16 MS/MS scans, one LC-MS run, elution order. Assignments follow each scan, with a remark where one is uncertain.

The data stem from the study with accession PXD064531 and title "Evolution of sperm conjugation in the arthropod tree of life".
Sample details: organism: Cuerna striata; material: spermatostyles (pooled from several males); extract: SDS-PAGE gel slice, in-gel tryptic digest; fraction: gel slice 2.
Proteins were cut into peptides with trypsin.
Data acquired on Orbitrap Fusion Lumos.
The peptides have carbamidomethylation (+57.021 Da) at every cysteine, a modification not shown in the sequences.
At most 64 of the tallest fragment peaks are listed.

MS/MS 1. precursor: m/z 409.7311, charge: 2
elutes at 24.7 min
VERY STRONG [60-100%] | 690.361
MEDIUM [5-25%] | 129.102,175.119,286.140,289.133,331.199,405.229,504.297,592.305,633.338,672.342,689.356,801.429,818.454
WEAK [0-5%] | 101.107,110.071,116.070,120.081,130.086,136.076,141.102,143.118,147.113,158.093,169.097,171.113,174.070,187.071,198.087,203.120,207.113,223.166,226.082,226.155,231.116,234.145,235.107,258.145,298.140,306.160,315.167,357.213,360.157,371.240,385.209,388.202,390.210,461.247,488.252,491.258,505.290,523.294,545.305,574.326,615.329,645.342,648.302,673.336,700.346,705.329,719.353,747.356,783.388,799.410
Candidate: KGEVVMR
Confidence: almost certain, 99%
Marked peaks:
y6	690.361
y1	175.119
y5	633.338
y4	504.297
internal-GEV	286.140
y2-NH3	289.133
y3	405.229
prec	818.454
y3-NH3	388.202
y1-NH3	158.093
y2	306.160
internal-GEVV	385.209
b2-NH3	169.097
a1	101.107
internal-GE	187.071
y5-H2O	615.329
b3-NH3	298.140
internal-VM-CO	203.120
y6-NH3	673.336
internal-VM	231.116
b3	315.167

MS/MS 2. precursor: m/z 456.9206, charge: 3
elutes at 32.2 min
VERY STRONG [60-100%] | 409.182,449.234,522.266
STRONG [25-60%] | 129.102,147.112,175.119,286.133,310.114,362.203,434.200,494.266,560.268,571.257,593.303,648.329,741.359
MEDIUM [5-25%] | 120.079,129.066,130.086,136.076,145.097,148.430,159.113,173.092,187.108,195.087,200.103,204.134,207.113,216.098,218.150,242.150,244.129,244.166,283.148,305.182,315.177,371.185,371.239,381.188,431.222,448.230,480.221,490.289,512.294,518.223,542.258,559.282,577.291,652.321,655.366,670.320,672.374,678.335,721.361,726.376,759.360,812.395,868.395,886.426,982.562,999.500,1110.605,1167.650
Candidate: KLQLEATHTEAK
Confidence: more likely than not, 70%
Lower-ranked matches: QLKRHFSTHSK [less likely, 15%]; something unlisted [less likely, 15%]
Marked peaks for the first candidate:
y1-H2O	129.102
y1	147.112
y1-NH3	130.086
y8	886.426
y2	218.150
y4-NH3	431.222
y9	999.500
Likely interfering peptide: TAAVHSGDR (2+, m/z 457.23): b2 173.092, y1 175.119, b3 244.129, y4 434.200, y5 571.257, y7 741.359, y8 812.395

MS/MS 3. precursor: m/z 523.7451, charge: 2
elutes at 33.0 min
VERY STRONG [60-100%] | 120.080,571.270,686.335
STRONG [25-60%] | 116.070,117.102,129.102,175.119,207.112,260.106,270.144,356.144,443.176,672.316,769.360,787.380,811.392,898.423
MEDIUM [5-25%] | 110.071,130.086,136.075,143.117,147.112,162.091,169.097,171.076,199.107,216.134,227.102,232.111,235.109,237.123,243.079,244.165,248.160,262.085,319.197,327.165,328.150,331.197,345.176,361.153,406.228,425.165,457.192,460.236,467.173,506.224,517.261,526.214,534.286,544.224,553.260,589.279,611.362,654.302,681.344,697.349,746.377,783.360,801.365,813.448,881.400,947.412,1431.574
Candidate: VCTPEESKP
Confidence: almost certain, 99%
Marked peaks:
y6	686.335
y5-H2O	571.270
b2	260.106
y7	787.380
internal-PEE	356.144
internal-PEES	443.176
y1	116.070
internal-TPEE	457.192
a2	232.111
y8	947.412
y2	244.165
internal-TPE	328.150
internal-ESK-H2O	327.165
y5	589.279
y3	331.197
internal-ESK	345.176
y4	460.236
b3	361.153
Likely interfering peptide: FSNYQSATK (2+, m/z 523.25): y1 147.112, b2 235.109, y2 248.160, y3 319.197, y4 406.228, y5 534.286, y6 697.349, y7 811.392, y8 898.423

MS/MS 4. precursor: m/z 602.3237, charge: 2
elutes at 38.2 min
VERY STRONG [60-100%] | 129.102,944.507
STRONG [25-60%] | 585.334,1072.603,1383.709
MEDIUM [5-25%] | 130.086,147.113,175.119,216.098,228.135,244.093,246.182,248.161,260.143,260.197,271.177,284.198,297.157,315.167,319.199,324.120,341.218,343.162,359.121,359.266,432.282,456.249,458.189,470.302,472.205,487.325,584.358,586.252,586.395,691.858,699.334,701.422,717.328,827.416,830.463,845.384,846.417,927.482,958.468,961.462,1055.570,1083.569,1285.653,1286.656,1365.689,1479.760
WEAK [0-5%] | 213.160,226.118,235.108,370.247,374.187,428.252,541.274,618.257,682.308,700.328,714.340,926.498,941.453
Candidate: KDVCDIVNIK
Confidence: more likely than not, 70%
Lower-ranked matches: KDVCDVINIK [less likely, 10%]; KDVCDINVIK [less likely, 5%]
Marked peaks for the first candidate:
y1-H2O	129.102
y1	147.113
y5	586.395
y6	701.422
y2	260.197
y1-NH3	130.086
b5	618.257
b2-H2O	226.118

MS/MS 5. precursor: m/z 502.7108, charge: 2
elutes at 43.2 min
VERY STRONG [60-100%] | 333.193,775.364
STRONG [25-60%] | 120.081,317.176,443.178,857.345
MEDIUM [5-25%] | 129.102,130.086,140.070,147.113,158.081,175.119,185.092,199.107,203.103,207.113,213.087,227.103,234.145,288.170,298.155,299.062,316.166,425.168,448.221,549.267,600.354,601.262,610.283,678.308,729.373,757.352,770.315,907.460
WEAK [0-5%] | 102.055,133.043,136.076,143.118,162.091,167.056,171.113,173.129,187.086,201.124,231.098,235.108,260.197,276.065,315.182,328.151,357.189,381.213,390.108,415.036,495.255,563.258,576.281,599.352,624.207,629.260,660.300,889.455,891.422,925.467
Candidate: FSCDNFSK
Confidence: almost certain, 99%
Marked peaks:
imm. F	120.081
y7	857.345
y1	147.113
y6	770.315
y1-H2O	129.102
a2	207.113
y5	610.283
y1-NH3	130.086
y2	234.145
y4	495.255
internal-CDN	390.108
imm. C(cam)	133.043
y3	381.213
b5	624.207
b2	235.108
Likely interfering peptide: ETPETDWK (2+, m/z 503.23): b2 231.098, b3 328.151, y2 333.193, y3 448.221, y4 549.267, y5 678.308, y6 775.364

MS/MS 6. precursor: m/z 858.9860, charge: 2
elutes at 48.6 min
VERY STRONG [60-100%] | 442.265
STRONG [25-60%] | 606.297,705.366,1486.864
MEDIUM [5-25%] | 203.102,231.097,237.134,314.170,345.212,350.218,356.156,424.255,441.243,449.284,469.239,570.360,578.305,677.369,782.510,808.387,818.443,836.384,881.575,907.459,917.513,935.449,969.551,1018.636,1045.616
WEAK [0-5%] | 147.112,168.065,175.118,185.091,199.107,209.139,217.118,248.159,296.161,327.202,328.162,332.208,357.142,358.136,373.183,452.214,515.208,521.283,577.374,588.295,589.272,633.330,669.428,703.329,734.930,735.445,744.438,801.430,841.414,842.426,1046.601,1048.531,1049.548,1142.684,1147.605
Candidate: TEPSGNIHVIVKPPTK
Confidence: almost certain, 99%
Marked peaks:
y4	442.265
y14	1486.864
internal-PSGNIH	606.297
y3	345.212
y7	782.510
internal-PSGN	356.156
y5	570.360
internal-IHV	350.218
y9	1018.636
y4-H2O	424.255
a2	203.102
b8	836.384
internal-PSGNI	469.239
y8	881.575
b9	935.449
internal-HV	237.134
a8	808.387
internal-HVIV	449.284
a9	907.459
b2	231.097
b11	1147.605
internal-PS	185.091
y2	248.159
b10	1048.531
internal-HV-CO	209.139
y6	669.428
y14-H2O++	734.930
internal-PPT	296.161
y3-H2O	327.202
y1	147.112
internal-PT	199.107

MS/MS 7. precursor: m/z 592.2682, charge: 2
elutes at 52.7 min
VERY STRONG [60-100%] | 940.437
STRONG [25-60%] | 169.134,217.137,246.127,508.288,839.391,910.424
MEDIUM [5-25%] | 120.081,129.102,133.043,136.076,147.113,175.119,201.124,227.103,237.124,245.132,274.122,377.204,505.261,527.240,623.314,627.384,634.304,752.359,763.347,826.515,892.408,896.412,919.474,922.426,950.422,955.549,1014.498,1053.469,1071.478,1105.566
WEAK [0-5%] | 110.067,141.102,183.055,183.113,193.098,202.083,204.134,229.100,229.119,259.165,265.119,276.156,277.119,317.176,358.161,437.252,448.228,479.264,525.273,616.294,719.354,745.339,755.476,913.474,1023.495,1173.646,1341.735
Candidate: CLFEEGATEK
Confidence: almost certain, 99%
Protein match: Uncharacterized protein (g.31530, A0A1B6GWY4)
Residues: 418-427
Marked peaks:
a2	246.127
y8	910.424
y1-H2O	129.102
y7	763.347
b2	274.122
imm. F	120.081
y3	377.204
y1	147.113
y6	634.304
y5	505.261
a1	133.043
y8-H2O	892.408
y9	1023.495
y7-H2O	745.339
y6-H2O	616.294
y2	276.156

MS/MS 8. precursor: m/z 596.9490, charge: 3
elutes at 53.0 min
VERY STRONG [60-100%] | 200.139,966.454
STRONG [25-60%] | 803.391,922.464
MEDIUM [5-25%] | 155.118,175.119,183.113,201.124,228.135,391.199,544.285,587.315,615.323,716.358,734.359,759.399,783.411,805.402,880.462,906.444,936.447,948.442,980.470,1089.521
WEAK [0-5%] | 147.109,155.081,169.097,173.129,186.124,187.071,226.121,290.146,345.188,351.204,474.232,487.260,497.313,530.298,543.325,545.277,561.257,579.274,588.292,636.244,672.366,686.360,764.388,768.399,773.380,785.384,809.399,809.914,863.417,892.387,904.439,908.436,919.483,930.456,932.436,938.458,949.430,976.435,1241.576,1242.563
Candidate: SLSPYGGSCPPAAGPSQR
Confidence: almost certain, 99%
Marked peaks:
y9	880.462
y8	783.411
y6	615.323
b2-H2O	183.113
y1	175.119
b2	201.124
y5	544.285
y7	686.360
a2	173.129
y13	1241.576
y4	487.260

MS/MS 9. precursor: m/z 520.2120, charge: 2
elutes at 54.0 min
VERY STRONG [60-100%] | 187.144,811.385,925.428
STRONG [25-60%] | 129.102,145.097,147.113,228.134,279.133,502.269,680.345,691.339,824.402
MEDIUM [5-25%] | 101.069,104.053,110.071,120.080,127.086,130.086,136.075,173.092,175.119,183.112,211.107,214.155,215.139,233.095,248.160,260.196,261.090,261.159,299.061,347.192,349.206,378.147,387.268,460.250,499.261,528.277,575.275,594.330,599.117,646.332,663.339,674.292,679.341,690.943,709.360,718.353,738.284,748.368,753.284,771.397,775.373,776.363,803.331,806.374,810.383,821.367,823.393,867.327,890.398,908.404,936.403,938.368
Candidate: TAEDDWM(ox)R
Confidence: highly likely, 90%
Marked peaks:
a2	145.097
y1	175.119
y6-CH4SO	803.331
y6	867.327
b2	173.092
y5	738.284
imm. M	104.053
y5-CH4SO	674.292
y7	938.368

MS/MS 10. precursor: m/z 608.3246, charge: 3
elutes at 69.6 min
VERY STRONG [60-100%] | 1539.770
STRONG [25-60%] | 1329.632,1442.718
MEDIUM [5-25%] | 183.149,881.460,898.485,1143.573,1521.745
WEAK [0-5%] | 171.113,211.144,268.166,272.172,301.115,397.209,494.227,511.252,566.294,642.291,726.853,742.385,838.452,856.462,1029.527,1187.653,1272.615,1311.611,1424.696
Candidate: GLIPLGENMPGGTASRPR
Confidence: almost certain, 99%
Marked peaks:
y15	1539.770
y13	1329.632
y14	1442.718
y9	898.485
y11	1143.573
y9-NH3	881.460
internal-IP-CO	183.149
y10	1029.527
y12	1272.615
internal-IP	211.144
b2	171.113
internal-GEN	301.115
internal-PLGENM	642.291
internal-PLG	268.166
y2	272.172
y14-H2O	1424.696
internal-PLGEN	511.252
internal-PLGE	397.209

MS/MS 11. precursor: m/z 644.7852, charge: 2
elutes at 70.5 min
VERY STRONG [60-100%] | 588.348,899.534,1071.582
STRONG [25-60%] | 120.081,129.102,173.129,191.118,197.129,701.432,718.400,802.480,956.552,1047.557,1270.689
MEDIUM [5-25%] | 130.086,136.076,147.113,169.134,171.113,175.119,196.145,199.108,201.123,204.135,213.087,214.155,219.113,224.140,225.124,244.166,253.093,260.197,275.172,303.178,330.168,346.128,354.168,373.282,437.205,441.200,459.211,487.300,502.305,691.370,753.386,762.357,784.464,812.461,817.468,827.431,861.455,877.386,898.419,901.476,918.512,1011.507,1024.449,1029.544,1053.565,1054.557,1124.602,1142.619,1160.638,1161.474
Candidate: SIFDNM(ox)NEFR
Confidence: about even, 60%
Lower-ranked matches: something unlisted [about even, 40%]
Marked peaks:
imm. F	120.081
a2	173.129
y8-CH4SO	1024.449
y1	175.119
b2	201.123
y7-CH4SO	877.386
y6-CH4SO	762.357
Likely interfering peptide: KLSVDMINLAGK (2+, m/z 644.87): y1 147.113, y2 204.135, y3 275.172, y8 861.455, b8 901.476, y10 1047.557, b11 1142.619, y11 1160.638

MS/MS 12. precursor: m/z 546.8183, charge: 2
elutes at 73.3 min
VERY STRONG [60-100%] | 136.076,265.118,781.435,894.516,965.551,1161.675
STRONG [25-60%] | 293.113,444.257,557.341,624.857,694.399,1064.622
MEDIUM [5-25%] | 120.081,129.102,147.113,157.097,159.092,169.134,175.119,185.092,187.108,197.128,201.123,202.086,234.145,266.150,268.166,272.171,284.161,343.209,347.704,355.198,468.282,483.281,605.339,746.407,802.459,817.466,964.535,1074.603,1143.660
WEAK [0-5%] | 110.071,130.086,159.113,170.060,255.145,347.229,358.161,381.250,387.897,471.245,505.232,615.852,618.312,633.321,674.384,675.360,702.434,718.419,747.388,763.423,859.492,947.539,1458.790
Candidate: KFDLEILSK
Confidence: highly likely, 90%
Protein match: D-isomer specific 2-hydroxyacid dehydrogenase catalytic domain-containing protein (g.21836, A0A1B6GKV7)
Residues: 64-72
Marked peaks:
y1-H2O	129.102
y8	964.535
y7	817.466
y2	234.145
y6-NH3++	343.209
imm. F	120.081
y1	147.113
b6	746.407
y3	347.229
y6	702.434
y1-NH3	130.086
b5	633.321
b7	859.492

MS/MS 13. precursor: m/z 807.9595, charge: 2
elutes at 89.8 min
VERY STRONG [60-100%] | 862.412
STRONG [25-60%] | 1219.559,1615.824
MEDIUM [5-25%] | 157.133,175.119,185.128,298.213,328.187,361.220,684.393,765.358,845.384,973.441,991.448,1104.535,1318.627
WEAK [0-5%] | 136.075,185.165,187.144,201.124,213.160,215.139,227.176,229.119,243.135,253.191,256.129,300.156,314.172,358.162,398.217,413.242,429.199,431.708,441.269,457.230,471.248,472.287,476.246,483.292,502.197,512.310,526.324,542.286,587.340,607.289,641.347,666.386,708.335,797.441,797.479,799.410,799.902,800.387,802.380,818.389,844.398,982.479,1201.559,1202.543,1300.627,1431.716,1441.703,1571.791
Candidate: TLQQALYLPPELTK
Confidence: highly likely, 90%
Protein match: Serpin domain-containing protein (g.38630, A0A1B6G556)
Residues: 107-120
Marked peaks:
y6	684.393
a2	187.144
y5	587.340
b2	215.139
y7	797.479
y6-H2O	666.386
imm. Y	136.075
Likely interfering peptide: AILVDLEPGTMDSVR (2+, m/z 808.42): y1 175.119, b2 185.128, b3 298.213, y3 361.220, y4 476.246, b5 512.310, y5 607.289, y6 708.335, y7 765.358, y8 862.412, y9 991.448, y10 1104.535, y11 1219.559, y12 1318.627, y13 1431.716

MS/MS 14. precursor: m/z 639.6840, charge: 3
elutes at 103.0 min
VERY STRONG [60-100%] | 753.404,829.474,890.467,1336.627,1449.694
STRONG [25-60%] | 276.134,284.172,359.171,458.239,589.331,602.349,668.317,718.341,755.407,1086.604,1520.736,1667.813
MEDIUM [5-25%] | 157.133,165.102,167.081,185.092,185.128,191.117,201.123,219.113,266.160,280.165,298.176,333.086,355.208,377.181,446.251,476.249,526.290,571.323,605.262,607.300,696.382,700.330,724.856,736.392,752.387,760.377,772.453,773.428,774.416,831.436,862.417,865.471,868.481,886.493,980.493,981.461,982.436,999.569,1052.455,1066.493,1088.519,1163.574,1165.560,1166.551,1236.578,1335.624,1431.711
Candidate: MATSDVLISGLGGLGVEVAK
Confidence: highly likely, 90%
Protein match: E1 ubiquitin-activating enzyme (g.42566, A0A1B6EJ56)
Residues: 69-88
Marked peaks:
y9	829.474
y6	602.349
a3	276.134
y12	1086.604
b7	718.341
y2-NH3	201.123
b6	605.262
y11	999.569
b7-H2O	700.330
y8	772.453
b8	831.436
Likely interfering peptide: FQTVIPSIFAIGDCIHGPMLAHK (4+, m/z 638.83): y2 284.172, y3 355.208, b3 377.181, b4 476.249, b5 589.331, y6 696.382, y7 753.404, b8 886.493, y8 890.467, y10 1163.574, y12 1335.624

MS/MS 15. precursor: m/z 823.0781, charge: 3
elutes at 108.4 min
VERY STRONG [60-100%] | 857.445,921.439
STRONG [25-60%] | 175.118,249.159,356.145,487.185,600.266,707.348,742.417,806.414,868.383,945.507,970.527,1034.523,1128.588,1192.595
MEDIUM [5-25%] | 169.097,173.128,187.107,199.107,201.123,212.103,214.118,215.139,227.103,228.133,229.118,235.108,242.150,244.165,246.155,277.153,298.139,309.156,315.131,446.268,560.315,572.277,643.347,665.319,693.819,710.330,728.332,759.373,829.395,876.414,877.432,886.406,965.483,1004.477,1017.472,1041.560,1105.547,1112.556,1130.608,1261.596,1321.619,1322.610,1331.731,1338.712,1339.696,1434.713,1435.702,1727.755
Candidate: IYPEEMIQTGISAIDVM(ox)NSIAR
Confidence: almost certain, 99%
Protein match: ATPase F1/V1/A1 complex alpha/beta subunit N-terminal domain-containing protein (g.26802, A0A1B6F8P2)
Residues: 161-182
Marked peaks:
y8-CH4SO	857.445
y8	921.439
a2	249.159
internal-PEE	356.145
y11	1192.595
y7-CH4SO	742.417
y9-CH4SO	970.527
internal-PEEM	487.185
y9	1034.523
y1	175.118
y7	806.414
y6	707.348
internal-PEEMI	600.266
y6-CH4SO	643.347
b7	876.414
y5	560.315
b2	277.153
y10-CH4SO	1041.560
b8	1004.477
y2	246.155
y4	446.268

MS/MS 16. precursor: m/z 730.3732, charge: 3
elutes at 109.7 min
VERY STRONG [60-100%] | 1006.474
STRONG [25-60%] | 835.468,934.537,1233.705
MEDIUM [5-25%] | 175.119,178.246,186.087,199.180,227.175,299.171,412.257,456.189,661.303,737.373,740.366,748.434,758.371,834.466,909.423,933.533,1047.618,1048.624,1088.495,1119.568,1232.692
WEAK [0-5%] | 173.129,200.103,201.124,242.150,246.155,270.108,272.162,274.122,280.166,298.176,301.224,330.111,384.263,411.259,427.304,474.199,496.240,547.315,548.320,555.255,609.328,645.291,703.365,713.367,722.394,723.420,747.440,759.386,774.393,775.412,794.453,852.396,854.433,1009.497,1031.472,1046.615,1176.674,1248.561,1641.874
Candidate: MSEPTVLLAQLPGDWNYVR
Confidence: highly likely, 90%
Marked peaks:
y8	1006.474
y5	737.373
y7	909.423
y1	175.119
internal-PGDW	456.189
b7	758.371
b7-H2O	740.366
y9	1119.568
y6	852.396
internal-PTVL	411.259
internal-PTV	298.176
b6	645.291
internal-PTV-H2O	280.166
internal-PGD	270.108
b3-H2O	330.111
Likely interfering peptide: LIGQIVSSITASLR (2+, m/z 729.44): b2 227.175, b4 412.257, y7 747.440, y8 834.466, y9 933.533, y10 1046.615